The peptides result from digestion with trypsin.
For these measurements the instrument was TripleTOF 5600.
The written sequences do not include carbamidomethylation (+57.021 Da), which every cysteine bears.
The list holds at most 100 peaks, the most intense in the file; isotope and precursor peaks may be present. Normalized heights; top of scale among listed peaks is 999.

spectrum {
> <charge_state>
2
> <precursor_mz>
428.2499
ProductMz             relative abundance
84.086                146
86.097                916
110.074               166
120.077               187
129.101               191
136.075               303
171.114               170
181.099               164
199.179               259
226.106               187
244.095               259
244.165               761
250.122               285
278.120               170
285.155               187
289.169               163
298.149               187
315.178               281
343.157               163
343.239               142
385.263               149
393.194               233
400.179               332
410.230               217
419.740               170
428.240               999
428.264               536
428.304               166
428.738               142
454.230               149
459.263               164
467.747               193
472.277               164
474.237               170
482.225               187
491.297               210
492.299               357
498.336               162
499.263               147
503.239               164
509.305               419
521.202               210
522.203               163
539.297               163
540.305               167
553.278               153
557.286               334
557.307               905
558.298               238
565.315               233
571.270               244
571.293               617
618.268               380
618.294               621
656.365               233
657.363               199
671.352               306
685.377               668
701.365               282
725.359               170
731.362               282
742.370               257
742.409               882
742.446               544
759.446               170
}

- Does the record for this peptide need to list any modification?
  No reportable modification.

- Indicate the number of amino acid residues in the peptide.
  8 residues.

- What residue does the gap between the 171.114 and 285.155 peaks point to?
  The residue matching the gap of 114.041 is asparagine (N), residue mass 114.043.

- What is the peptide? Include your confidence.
  IGNVEVPK
Reliability: 99%
Lower-ranked matches: none close

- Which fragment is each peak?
  imm L/I at 86.097; y1-H2O at 129.101; b2 at 171.114; y2 at 244.165; b3 at 285.155; y3 at 343.239; int GNVE at 400.179; precursor-NH3++ at 419.740; y4 at 472.277; y6 at 685.377; y7 at 742.409